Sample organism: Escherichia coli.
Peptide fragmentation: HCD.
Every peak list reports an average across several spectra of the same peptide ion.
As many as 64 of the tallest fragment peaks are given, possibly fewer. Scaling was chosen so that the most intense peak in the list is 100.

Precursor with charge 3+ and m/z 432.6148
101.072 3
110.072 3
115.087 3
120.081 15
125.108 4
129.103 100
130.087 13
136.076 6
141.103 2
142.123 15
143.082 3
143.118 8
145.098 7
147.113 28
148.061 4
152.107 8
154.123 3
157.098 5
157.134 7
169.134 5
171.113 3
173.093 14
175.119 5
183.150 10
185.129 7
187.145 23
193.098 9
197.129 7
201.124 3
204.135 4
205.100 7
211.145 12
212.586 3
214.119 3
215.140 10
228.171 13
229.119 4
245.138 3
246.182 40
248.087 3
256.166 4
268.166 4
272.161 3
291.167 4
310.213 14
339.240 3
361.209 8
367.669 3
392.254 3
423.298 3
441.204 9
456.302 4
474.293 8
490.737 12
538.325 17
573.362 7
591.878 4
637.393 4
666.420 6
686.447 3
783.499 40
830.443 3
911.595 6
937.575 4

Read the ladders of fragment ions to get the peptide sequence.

Precursor m/z 432.6148, charge 3+, neutral mass 1294.823 Da.

The y series is read from the C-terminus and starts from water plus a proton (19.018):
y1 147.113: +128.095 = K
y2 246.182: +99.069 = V
y3 361.209: +115.027 = D
y4 474.293: +113.084 = L/I
y5 573.362: +99.069 = V
y6 686.447: +113.085 = L/I
y7 783.499: +97.052 = P
y8 911.595: +128.096 = K
Last y -> MH+ (whole peptide): 384.23 = a gap that this step does not resolve

Result: (384.23 Da)KPLVLDVK, incomplete where a mass is shown. Read L as L or I.

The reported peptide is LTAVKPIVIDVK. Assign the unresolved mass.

384.23: LTAV, 384.237 by calculation
Its calculated mass is 1294.822 Da, and the precursor gives 1294.823.

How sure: secure
Matched peaks: 129.103 -> y1-H2O, 130.087 -> y1-NH3, 147.113 -> y1, 187.145 -> a2, 197.129 -> b2-H2O, 215.140 -> b2, 228.171 -> y2-H2O, 246.182 -> y2, 268.166 -> b3-H2O, 272.161 -> internal TAV, 310.213 -> internal PIV, 339.240 -> internal KPI, 361.209 -> y3, 392.254 -> y7++, 423.298 -> internal PIVI, 456.302 -> y8++, 474.293 -> y4, 538.325 -> internal PIVID, 573.362 -> y5, 591.878 -> y11++, 637.393 -> internal PIVIDV, 686.447 -> y6, 783.499 -> y7, 911.595 -> y8